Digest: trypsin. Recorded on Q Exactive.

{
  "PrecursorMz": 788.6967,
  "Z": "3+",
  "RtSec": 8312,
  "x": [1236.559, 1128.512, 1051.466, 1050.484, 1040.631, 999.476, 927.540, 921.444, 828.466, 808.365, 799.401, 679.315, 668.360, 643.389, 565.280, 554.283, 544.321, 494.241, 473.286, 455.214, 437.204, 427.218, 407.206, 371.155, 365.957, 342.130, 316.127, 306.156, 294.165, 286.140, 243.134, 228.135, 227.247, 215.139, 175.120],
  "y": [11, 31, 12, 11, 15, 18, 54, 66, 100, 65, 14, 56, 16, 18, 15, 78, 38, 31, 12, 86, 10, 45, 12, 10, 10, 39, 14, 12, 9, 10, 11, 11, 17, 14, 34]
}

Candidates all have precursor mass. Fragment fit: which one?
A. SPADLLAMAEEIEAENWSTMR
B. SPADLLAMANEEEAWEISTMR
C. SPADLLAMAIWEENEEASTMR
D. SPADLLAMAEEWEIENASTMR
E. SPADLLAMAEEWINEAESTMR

D, namely SPADLLAMAEEWEIENASTMR. Per candidate, the matched b and y ions number 10 for A, 7 for B, 8 for C, 15 for D and 11 for E.

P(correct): 99%
Peak labels:
ion	m/z
y1	175.120
y2	306.156
y3	407.206
y4	494.241
y5	565.280
y6	679.315
y7	808.365
y8	921.444
y9	1050.484
y10	1236.559
b4	371.155
b7	668.360
b8	799.401
b10	999.476
b11	1128.512
a3	228.135
internal EI-28	215.139
internal EI	243.134
internal EW	316.127